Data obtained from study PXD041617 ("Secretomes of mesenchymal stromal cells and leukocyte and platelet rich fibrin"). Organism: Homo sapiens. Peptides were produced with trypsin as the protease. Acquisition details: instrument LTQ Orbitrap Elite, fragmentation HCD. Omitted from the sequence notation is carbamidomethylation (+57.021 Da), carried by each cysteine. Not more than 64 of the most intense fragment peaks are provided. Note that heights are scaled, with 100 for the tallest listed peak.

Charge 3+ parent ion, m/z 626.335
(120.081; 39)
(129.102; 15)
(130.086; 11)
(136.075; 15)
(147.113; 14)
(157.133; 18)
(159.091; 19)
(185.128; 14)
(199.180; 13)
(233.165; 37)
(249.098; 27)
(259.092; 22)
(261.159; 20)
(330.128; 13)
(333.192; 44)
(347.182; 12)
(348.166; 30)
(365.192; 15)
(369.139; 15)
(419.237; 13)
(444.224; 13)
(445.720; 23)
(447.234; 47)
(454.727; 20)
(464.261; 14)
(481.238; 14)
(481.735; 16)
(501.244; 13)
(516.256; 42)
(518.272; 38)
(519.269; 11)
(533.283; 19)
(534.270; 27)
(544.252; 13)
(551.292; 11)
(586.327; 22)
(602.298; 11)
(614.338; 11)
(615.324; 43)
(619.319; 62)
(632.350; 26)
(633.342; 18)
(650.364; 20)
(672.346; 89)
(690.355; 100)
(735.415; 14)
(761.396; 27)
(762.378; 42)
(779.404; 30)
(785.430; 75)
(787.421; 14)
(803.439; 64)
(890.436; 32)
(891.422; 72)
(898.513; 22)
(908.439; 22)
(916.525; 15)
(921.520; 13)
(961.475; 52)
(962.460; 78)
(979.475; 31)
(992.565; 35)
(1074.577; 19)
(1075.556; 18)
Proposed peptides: unknown
Measured neutral mass: 1875.983 Da